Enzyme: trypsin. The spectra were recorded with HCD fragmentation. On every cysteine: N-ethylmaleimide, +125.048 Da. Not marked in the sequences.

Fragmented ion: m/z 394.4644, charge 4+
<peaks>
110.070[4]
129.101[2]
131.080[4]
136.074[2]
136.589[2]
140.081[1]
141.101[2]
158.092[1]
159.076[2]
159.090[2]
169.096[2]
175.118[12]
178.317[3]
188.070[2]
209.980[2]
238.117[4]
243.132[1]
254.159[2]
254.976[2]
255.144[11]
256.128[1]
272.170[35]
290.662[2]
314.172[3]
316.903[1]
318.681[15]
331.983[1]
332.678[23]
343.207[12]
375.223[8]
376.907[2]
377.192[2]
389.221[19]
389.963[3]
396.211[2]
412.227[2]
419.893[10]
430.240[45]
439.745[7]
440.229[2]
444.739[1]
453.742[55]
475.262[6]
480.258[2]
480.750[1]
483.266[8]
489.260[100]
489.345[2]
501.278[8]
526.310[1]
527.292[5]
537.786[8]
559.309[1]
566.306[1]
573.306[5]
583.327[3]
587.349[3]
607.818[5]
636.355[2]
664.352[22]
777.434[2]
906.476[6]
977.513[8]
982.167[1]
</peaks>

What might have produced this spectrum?
LRQEHLEAPASAPR
Chance of being right: 0.99

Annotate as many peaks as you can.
[(489.260, "b8^2"), (453.742, "b7^2"), (430.240, "y4"), (272.170, "y2"), (332.678, "b5^2"), (664.352, "b5"), (389.221, "b6^2"), (175.118, "y1"), (343.207, "y3"), (255.144, "y2-NH3"), (501.278, "y5"), (483.266, "y5-H2O"), (537.786, "b9^2"), (977.513, "b8"), (906.476, "b7"), (573.306, "b10^2"), (607.818, "b11-H2O^2"), (527.292, "b4"), (238.117, "PAS-H2O internal"), (110.070, "H immonium"), (131.080, "AS-CO internal"), (314.172, "LEA internal"), (389.963, "parent-H2O^4"), (777.434, "b6"), (412.227, "y4-H2O"), (136.589, "y2^2"), (169.096, "AP internal"), (290.662, "y6-H2O^2"), (141.101, "AP-CO internal"), (159.076, "AS internal"), (480.258, "b8-H2O^2"), (636.355, "a5"), (254.159, "y2-H2O"), (158.092, "y1-NH3"), (480.750, "b8-NH3^2"), (444.739, "b7-H2O^2"), (243.132, "LE internal"), (256.128, "PAS internal")]

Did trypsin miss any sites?
Cleavage was missed after R2, for a total of 1.